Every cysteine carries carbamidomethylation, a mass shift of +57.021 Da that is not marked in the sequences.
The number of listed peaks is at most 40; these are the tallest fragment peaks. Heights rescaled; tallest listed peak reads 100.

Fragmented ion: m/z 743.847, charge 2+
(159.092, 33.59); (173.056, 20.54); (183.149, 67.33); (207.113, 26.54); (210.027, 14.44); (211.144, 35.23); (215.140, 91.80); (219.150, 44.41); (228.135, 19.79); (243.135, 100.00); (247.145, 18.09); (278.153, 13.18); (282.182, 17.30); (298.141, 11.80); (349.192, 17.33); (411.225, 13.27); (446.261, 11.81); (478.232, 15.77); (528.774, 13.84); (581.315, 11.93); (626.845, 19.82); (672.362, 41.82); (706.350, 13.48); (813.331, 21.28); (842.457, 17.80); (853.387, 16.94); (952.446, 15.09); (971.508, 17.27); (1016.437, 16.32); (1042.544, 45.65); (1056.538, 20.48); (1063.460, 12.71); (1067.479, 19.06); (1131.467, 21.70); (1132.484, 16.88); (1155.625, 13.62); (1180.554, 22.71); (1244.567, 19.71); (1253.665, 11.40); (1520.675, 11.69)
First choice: LELDYM(+15.99)DIEAMK [99%]
Modified residues: oxidation on M6 | Calculated mass: 1485.6731 Da | Matched intensity: 39% | Bond coverage: 8 of 11 | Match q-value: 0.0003
Ions assigned:
215.140: a2
243.135: b2
278.153: y2
349.192: y3
478.232: y4
706.350: y6
853.387: y7
952.446: y8-CH4SO
1016.437: y8
1067.479: y9-CH4SO
1131.467: y9
1180.554: y10-CH4SO
1244.567: y10
Probably mixed in: AYPLAEGLPEAIDK, charge 2, m/z 743.90; its peaks: y4 446.261, y6 672.362, y9 971.508, y10 1042.544, y11 1155.625

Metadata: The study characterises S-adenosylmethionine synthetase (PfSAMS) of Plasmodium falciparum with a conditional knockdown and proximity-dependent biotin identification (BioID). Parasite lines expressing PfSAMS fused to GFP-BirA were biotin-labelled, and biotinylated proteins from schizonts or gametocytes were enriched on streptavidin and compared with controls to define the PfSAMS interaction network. Biotin labelling (50 µM); streptavidin bead enrichment; SP3 tryptic digestion; nanoLC on HSS-T3 C18 with a 40-min gradient; Orbitrap Exploris 480 positive-mode DDA Top10; label-free quantification in MaxQuant; three technical replicates. Conditions of this sample: organism: Plasmodium falciparum; strain: NF54; extract: streptavidin pull-down of biotinylated proteins; method: nanoLC-MS/MS Orbitrap Exploris 480 DDA positive mode. Proteins were digested with trypsin. Fragmentation used: HCD.